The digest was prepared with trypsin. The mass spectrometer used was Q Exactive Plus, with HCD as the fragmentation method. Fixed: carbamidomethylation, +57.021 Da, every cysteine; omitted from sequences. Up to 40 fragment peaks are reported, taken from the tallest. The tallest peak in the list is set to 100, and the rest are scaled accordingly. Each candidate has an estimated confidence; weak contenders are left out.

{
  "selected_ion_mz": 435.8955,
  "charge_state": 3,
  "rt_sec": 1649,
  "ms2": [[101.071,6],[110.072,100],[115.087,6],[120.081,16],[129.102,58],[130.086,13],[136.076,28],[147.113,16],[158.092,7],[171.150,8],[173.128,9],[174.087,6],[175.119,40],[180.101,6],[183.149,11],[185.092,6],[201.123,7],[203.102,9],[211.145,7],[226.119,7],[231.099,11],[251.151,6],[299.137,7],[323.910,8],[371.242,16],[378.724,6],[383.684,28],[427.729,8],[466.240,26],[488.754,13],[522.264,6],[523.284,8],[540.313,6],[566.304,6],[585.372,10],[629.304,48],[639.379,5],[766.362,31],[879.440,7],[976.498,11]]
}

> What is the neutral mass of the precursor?
The m/z less the proton mass (1.00728), all multiplied by 3, is 1304.665 Da.

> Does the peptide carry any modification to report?
No reportable modification.

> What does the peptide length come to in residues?
The peptide is 10 residues long.

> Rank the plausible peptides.
KNSPLHYYQR
Posterior probability: 99%

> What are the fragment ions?
  175.119 y1
  466.240 y3
  629.304 y4
  766.362 y5
  383.684 y5^2
  879.440 y6
  976.498 y7
  488.754 y7^2
  540.313 b5
  158.092 y1-17
  226.119 b2-17
  523.284 b5-17
  183.149 PL-28 internal
  185.092 SP internal
  211.145 PL internal
  251.151 LH internal
  299.137 NSP internal
  101.071 immonium Q
  110.072 immonium H
  136.076 immonium Y